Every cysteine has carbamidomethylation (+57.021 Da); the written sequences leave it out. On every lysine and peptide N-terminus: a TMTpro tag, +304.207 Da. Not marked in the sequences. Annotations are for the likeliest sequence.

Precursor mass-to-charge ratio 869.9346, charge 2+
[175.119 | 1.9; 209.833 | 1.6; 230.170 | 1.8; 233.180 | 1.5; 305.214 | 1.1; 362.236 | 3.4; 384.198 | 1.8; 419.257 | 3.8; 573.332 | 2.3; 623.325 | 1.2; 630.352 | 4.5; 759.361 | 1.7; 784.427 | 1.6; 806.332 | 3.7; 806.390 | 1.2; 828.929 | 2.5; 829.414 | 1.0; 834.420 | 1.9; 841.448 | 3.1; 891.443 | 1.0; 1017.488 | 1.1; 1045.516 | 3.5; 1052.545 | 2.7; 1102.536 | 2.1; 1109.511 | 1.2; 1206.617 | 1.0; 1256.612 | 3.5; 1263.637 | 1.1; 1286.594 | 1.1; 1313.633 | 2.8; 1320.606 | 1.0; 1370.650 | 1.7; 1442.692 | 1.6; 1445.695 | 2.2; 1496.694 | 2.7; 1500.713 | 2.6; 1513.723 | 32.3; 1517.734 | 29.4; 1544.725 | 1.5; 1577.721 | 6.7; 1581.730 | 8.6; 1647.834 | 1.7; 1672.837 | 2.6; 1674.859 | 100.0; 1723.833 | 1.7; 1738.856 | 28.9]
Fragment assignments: 175.119 = y1, 1109.511 = y13, 1320.606 = y16, 362.236 = b1, 419.257 = b2, 573.332 = b4, 630.352 = b5, 784.427 = b7, 841.448 = b8, 1052.545 = b11, 1206.617 = b13, 1263.637 = b14, 623.325 = y7-CH4SO, 834.420 = y10-CH4SO, 891.443 = y11-CH4SO, 1045.516 = y13-CH4SO, 1102.536 = y14-CH4SO, 1256.612 = y16-CH4SO, 1313.633 = y17-CH4SO, 1738.856 = p, 305.214 = cleaved tag
Top candidate: GGPGGPGGPGGPGGPM[Oxidation]GR [90%]
Chemical formula: C66[13C]7H116N22[15N]2O23S | Mass error: +0.3 ppm | Share of listed intensity explained: 25% | Bond coverage: 10 of 17 | Taxon: Python bivittatus | Observed mass: 1737.855 Da

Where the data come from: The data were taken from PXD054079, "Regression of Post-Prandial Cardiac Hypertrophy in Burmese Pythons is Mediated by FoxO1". The analysed material came from Python bivittatus. Sample conditions: material: heart ventricle tissue; mixed: pooled feeding timepoints (TMT multiplex). Protease for the digest: trypsin. Mass spectrometer: Q Exactive HF-X. Peaks come from MaxQuant's processed lists, in which most multiply charged fragments are given as 1+.